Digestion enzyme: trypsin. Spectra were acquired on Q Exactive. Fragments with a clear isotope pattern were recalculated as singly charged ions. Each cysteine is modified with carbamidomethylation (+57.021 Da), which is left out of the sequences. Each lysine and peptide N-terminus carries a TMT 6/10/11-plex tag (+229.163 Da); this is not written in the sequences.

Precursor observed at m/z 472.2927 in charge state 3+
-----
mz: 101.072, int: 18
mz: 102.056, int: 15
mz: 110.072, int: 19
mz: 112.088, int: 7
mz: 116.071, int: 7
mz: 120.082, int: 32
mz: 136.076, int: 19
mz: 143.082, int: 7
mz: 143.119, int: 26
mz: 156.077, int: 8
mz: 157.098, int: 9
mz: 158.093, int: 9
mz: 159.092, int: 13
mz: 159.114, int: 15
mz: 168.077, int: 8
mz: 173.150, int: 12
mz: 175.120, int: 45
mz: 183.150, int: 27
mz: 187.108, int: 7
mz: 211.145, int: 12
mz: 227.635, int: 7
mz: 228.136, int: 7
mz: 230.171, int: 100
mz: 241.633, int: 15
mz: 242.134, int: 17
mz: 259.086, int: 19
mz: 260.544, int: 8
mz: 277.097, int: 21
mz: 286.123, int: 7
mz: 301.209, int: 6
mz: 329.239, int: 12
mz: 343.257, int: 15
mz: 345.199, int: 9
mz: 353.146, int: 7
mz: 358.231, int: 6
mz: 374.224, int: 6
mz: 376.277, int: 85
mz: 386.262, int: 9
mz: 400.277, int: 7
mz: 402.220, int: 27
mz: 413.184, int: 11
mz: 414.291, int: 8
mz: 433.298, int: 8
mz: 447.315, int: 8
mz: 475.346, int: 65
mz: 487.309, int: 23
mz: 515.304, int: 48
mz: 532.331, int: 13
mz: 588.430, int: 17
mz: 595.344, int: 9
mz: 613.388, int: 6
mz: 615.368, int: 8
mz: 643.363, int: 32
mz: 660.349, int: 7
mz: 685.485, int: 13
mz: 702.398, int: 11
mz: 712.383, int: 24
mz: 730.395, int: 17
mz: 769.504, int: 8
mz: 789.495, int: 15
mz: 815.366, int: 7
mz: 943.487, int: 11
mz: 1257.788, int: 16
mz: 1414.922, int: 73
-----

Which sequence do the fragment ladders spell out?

The uncharged mass of the precursor at m/z 472.2927 (3+) is 1413.856 Da.

y-ion ladder, read starting at the C-terminus, from H2O plus a proton (19.018):
y1 376.277: +357.259 = K(+229.16)
y2 475.346: +99.069 = V
y3 588.430: +113.084 = L/I
y4 685.485: +97.055 = P
Delta mass, final y ion to intact peptide (MH+): 729.38 = an unassigned stretch

The b series goes from the N-terminus, and its starting value is a proton (1.007):
b1 345.199: +344.192 = D with the terminal +229.16
b2 402.220: +57.021 = G
b3 515.304: +113.084 = L/I
b4 643.363: +128.059 = Q
b5 730.395: +87.032 = S

The spectrum is assigned to DGLQSPIVK, calculated mass 1413.860 Da. The ladders do not distinguish L from I.

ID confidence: high, 99%
Annotation: immonium Q at 101.07; cleaved tag at 230.17; b(1) at 345.20; a(2) at 374.22; y(1) at 376.28; b(2) at 402.22; y(2) at 475.35; a(3) at 487.31; b(3) at 515.30; y(3) at 588.43; a(4) at 615.37; b(4) at 643.36; y(4) at 685.49; a(5) at 702.40; b(5)-H2O at 712.38; b(5) at 730.40